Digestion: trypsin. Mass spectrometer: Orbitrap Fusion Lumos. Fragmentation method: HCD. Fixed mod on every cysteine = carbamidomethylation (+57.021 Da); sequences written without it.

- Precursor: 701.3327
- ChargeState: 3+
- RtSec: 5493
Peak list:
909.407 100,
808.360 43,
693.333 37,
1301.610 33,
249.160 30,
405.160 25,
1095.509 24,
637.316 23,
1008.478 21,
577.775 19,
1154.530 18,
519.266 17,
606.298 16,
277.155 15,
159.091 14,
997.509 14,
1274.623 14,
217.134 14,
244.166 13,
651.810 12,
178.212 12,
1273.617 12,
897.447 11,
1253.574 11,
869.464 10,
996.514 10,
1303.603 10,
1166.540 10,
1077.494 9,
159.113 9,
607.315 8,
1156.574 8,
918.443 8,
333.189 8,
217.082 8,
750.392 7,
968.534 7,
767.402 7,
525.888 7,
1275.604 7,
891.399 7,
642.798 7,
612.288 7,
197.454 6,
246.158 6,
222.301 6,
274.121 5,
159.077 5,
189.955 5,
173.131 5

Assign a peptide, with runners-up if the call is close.
IYTSPTWSASVTDSSWSAR (0.99)

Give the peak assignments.
246.158 y2, 333.189 y3, 519.266 y4, 606.298 y5, 693.333 y6, 808.360 y7, 909.407 y8, 1008.478 y9, 1095.509 y10, 1166.540 y11, 1253.574 y12, 277.155 b2, 891.399 y8-H2O, 1077.494 y10-H2O, 918.443 b8-H2O, 249.160 a2, 159.077 internal SA, 217.082 internal TD, 274.121 internal WS, 159.091 immonium W

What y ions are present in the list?
y2, y3, y4, y5, y6, y7, y8, y9, y10, y11 and y12.

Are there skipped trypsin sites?
None present.

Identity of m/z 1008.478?
m/z 1008.478 corresponds to y9, i.e. the last 9 residues (VTDSSWSAR), charge 1+.

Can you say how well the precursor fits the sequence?
The m/z calculates to 701.3324, so the error is +0.5 ppm.